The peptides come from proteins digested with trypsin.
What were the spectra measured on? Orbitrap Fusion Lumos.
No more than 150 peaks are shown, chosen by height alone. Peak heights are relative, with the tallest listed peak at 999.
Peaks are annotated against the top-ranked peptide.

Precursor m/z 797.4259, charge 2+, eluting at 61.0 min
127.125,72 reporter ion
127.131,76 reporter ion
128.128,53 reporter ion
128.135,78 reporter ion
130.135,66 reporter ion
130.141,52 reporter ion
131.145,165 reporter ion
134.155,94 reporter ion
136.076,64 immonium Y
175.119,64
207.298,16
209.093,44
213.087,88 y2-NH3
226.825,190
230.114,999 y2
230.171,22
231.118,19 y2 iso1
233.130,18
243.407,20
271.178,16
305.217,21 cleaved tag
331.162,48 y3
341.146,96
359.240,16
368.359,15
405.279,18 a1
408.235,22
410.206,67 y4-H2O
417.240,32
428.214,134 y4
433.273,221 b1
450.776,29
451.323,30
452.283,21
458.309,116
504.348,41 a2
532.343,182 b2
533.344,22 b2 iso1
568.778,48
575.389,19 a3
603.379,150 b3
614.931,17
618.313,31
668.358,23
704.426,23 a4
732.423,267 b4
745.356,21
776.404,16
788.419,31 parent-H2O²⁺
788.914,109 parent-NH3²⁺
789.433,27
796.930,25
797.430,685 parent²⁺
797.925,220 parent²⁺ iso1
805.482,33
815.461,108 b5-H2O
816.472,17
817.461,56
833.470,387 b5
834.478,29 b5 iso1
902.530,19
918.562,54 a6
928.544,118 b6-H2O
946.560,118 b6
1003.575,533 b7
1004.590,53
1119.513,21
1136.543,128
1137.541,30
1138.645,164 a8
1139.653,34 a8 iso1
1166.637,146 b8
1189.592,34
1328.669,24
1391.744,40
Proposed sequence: (tmtpro)-QVAETIGYPTPN
Est. probability: 0.99
PTMs: a TMTpro tag on the N-terminus | Chemical formula: C65[13C]7H113N15[15N]2O23 | Calculated mass: 1592.8371 Da | Intensity explained: 80% | Backbone bonds with an ion: 10 of 11 | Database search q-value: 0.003 | Measured neutral mass: 1592.837 Da | Termini: one end was not made by the enzyme